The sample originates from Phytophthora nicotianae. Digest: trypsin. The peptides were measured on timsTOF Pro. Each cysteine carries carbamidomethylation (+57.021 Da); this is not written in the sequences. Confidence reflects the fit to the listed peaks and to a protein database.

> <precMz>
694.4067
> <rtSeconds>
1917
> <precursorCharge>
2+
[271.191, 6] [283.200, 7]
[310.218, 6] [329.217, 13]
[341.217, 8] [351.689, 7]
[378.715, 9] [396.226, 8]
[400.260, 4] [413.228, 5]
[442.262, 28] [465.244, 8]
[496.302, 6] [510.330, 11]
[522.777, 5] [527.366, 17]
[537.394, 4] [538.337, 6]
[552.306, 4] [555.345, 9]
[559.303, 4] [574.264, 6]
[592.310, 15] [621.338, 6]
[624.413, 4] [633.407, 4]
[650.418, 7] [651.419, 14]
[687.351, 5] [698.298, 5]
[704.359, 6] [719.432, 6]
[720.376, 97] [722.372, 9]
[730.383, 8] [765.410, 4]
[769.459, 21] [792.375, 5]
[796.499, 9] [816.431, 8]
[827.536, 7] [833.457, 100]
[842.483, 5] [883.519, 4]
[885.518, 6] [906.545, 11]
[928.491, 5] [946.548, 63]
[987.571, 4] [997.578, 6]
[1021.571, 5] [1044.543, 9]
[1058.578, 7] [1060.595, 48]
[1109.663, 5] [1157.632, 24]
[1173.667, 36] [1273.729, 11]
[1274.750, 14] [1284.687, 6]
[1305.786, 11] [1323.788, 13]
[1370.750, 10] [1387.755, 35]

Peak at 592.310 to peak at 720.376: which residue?
The separation is 128.066, consistent with glutamine (Q) at residue mass 128.059.

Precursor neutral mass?
The expression (m/z − 1.00728) × 2 evaluates to 1386.799 Da.

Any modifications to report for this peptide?
Yes, as follows: oxidation on M10.

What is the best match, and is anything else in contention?
ITLNLLQQAM[Oxidation]VK
Confidence: confident, 99%

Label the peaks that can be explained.
833.457 -> y(7) | 720.376 -> y(6) | 946.548 -> y(8) | 1060.595 -> y(9) | 1173.667 -> y(10) | 442.262 -> b(4) | 769.459 -> y(7)-CH4SO | 592.310 -> y(5) | 651.419 -> b(6)-NH3 | 329.217 -> y(3)-CH4SO | 906.545 -> b(8)-H2O | 555.345 -> b(5) | 796.499 -> b(7) | 816.431 -> y(7)-NH3 | 341.217 -> int. LNL | 650.418 -> b(6)-H2O | 310.218 -> b(3)-H2O | 1109.663 -> y(10)-CH4SO

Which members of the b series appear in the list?
b4, b5 and b7.

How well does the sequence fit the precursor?
Calc. m/z 694.4025, error +6.0 ppm.